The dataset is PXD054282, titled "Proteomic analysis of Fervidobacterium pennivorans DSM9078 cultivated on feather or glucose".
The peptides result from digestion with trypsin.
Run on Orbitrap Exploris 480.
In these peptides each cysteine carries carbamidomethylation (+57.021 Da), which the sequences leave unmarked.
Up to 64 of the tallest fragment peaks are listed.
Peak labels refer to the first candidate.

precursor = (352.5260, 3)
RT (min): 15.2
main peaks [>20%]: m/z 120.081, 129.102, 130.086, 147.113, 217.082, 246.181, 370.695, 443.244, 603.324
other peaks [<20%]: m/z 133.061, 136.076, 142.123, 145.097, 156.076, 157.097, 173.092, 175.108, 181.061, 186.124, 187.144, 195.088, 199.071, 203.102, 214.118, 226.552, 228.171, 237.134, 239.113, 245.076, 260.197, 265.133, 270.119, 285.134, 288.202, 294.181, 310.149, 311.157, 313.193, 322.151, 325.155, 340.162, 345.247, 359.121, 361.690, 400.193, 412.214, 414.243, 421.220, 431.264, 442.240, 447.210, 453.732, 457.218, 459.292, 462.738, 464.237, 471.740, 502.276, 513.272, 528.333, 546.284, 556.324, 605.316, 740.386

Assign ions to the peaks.
y1 at 147.113 | y2 at 294.181 | y4 at 502.276 | y5 at 603.324 | y6 at 740.386 | y6 2+ at 370.695 | y7 2+ at 421.220 | y8 2+ at 471.740 | y1-H2O at 129.102 | y1-NH3 at 130.086 | y6-H2O 2+ at 361.690 | y7-H2O 2+ at 412.214 | y8-H2O 2+ at 462.738 | a2 at 187.144 | int. HTA at 310.149 | int. TTH-H2O at 322.151 | int. TTH at 340.162 | int. HTAH at 447.210 | int. TAHF at 457.218 | F immonium at 120.081

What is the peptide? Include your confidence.
LTTHTAHFK, 99%